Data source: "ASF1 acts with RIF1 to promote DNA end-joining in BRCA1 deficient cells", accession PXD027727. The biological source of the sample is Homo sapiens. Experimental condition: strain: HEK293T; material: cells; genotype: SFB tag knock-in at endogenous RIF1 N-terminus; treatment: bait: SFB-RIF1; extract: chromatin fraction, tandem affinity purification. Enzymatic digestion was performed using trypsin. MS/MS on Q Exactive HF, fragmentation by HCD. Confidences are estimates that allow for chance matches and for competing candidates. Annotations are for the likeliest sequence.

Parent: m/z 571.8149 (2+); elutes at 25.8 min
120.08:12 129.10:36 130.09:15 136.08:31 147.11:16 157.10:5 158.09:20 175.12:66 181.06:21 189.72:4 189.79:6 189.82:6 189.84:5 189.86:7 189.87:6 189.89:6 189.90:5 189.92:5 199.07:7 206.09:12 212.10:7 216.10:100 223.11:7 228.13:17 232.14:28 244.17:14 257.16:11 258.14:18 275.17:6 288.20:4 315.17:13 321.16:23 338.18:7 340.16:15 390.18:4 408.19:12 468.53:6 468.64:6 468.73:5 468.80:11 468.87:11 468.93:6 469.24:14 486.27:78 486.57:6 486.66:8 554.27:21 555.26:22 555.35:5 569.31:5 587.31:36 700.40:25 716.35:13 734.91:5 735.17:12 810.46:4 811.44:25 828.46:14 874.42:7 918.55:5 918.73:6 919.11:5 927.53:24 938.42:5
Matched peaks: 147.11 y1; 275.17 y2; 486.27 y4; 587.31 y5; 700.40 y6; 828.46 y7; 927.53 y8; 216.10 b2; 315.17 b3; 129.10 y1-H2O; 130.09 y1-NH3; 257.16 y2-H2O; 258.14 y2-NH3; 469.24 y4-NH3; 569.31 y5-H2O; 810.46 y7-H2O; 811.44 y7-NH3; 199.07 b2-NH3; 212.10 int. PN; 228.13 int. QV; 340.16 int. PNQ
Proposed peptide: SQVQITPNQK
Conf.: 99%
Elemental formula: C48H83N15O17 | Precursor error: +5.3 ppm | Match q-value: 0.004 | From protein: Telomere-associated protein RIF1 (RIF1, Q5UIP0) | Neutral mass: 1141.615 Da